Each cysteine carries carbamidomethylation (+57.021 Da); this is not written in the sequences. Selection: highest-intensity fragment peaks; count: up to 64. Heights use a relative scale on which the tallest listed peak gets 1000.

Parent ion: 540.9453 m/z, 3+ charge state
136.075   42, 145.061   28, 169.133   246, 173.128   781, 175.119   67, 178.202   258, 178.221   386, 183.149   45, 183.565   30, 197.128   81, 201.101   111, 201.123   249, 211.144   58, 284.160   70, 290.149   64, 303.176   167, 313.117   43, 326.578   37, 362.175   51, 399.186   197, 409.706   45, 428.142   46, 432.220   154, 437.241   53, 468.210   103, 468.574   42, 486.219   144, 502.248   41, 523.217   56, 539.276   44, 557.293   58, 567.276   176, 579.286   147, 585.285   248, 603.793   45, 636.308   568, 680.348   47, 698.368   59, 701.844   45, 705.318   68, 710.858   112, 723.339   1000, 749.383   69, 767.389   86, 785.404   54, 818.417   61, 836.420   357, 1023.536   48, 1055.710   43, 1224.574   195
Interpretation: SLPVSDSVLSGFEQR
Certainty: 0.99
Alternatives: none close
Formula: C70H113N19O25 | Mass error: -0.9 ppm | Order not fixed by the main ion series: P3-V4, S5-V8
Fragment annotation: 723.339 = y(6) | 173.128 = a(2) | 636.308 = y(5) | 836.420 = y(7) | 201.123 = b(2) | 585.285 = internal PVSDSV | 169.133 = internal PV-CO | 399.186 = internal PVSD | 1224.574 = y(11) | 303.176 = y(2) | 432.220 = y(3) | 579.286 = y(4) | 486.219 = internal PVSDS | 710.858 = y(13)++ | 767.389 = y(14)++ | 197.128 = internal PV | 284.160 = internal PVS | 705.318 = y(6)-H2O | 175.119 = y(1) | 290.149 = y(4)++ | 818.417 = y(7)-H2O | 211.144 = internal LP | 785.404 = b(8) | 362.175 = y(6)++ | 409.706 = y(7)-H2O++ | 183.149 = internal LP-CO | 603.793 = y(11)-H2O++ | 701.844 = y(13)-H2O++ | 145.061 = internal SG

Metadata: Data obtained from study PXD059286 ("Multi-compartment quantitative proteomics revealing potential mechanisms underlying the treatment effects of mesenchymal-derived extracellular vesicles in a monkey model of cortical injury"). organism=Macaca mulatta. Sample details: material: depleted plasma; health: cortical injury of primary motor cortex; time: 14 days after injury (before second infusion). Protease for the digest: trypsin. Instrument used: Orbitrap Fusion Lumos. Fragmentation used: HCD.